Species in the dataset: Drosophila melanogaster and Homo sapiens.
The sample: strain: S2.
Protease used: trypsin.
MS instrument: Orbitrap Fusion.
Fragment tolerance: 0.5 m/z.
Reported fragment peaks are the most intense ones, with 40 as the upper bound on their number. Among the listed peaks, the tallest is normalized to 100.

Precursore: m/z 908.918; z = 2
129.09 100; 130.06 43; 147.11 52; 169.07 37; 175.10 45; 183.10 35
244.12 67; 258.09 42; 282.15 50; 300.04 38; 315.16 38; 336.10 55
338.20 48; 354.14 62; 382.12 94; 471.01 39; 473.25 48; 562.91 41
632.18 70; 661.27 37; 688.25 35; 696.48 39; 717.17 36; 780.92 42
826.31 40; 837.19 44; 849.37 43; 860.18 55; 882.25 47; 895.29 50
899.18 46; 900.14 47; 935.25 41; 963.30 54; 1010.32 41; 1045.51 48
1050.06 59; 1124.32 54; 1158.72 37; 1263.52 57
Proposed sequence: LSVMMMNDAYSTTQPK (very high)
PTMs: none; Monoisotopic mass: 1815.8205 Da; Explained intensity: 37%; Backbone bonds with an ion: 8 of 15; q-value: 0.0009; Measured neutral mass: 1815.821 Da
Fragment matches: {"y1-H2O": 129.09, "y1": 147.11, "b2-H2O": 183.10, "y2": 244.12, "b3-H2O": 282.15, "b3": 300.04, "y3-H2O": 354.14, "y4": 473.25, "y10²⁺": 562.91, "y6": 661.27, "y8": 895.29, "precursor-H2O²⁺": 900.14, "y9": 1010.32, "y10": 1124.32}